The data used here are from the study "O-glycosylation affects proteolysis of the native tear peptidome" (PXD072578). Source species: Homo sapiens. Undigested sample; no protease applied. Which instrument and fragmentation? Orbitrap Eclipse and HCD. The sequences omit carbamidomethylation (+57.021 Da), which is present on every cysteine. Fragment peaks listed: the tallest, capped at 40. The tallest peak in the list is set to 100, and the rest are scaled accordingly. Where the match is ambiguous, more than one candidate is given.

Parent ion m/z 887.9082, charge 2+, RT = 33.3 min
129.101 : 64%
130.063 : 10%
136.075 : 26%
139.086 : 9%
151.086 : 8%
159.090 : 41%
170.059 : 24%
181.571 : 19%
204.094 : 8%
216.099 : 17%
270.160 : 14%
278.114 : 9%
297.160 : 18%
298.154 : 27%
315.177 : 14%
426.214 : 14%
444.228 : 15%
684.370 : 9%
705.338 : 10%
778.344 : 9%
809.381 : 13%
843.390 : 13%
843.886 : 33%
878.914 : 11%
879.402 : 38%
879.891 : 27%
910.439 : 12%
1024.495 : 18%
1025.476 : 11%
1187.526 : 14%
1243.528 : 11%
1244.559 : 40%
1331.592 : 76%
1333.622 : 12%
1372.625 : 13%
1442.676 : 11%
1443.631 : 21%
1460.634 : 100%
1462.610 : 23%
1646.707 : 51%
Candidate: KWESGYNTRATNYNA [very strong]
Share of listed intensity explained: 63%
Cleavages seen: 9 of 14
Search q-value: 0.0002
Measured neutral mass: 1773.802 Da
Labelled peaks: 1460.634 y13+, 1331.592 y12+, 1646.707 y14+, 159.090 W immonium, 1244.559 y11+, 879.402 parent-NH3++, 298.154 b2-NH3+, 136.075 Y immonium, 1443.631 y13-NH3+, 1024.495 y9+, 216.099 int NT, 444.228 b3+, 315.177 b2+, 426.214 b3-H2O+, 1187.526 y10+, 809.381 y7+, 843.390 b14++, 910.439 y8+, 878.914 parent-H2O++, 278.114 int YN